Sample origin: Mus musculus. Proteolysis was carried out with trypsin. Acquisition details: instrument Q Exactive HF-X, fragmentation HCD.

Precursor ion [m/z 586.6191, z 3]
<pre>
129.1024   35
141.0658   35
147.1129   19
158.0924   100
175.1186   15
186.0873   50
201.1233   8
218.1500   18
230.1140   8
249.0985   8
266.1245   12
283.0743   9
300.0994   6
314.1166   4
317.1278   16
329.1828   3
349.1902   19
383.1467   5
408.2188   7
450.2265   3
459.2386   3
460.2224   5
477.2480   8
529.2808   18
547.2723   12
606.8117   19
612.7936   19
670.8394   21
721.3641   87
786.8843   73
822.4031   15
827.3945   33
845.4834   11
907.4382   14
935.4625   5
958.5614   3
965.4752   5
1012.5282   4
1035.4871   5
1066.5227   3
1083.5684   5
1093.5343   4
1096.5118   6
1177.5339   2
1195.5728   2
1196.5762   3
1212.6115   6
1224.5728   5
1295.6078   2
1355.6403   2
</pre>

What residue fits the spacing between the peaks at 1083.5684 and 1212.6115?
The separation is 129.0431, consistent with glutamate (E) at residue mass 129.0426.

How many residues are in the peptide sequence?
Residue count: 15.

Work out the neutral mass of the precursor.
Neutral mass = 3 × (m/z − 1.00728) = 1756.835 Da.

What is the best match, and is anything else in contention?
NAMTQEAIREHQMAK
Match probability: 99%

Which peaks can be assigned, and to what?
m/z 129.1024: y(1)-H2O
m/z 147.1129: y(1)
m/z 158.0924: a(2)
m/z 186.0873: b(2)
m/z 201.1233: y(2)-NH3
m/z 218.1500: y(2)
m/z 230.1140: int TQ
m/z 266.1245: int HQ
m/z 300.0994: b(3)-NH3
m/z 317.1278: b(3)
m/z 349.1902: y(3)
m/z 450.2265: y(7)(2+)
m/z 459.2386: y(4)-H2O
m/z 460.2224: y(4)-NH3
m/z 477.2480: y(4)
m/z 606.8117: y(10)(2+)
m/z 670.8394: y(11)(2+)
m/z 721.3641: y(12)(2+)
m/z 786.8843: y(13)(2+)
m/z 822.4031: y(14)(2+)
m/z 1012.5282: y(8)
m/z 1083.5684: y(9)
m/z 1212.6115: y(10)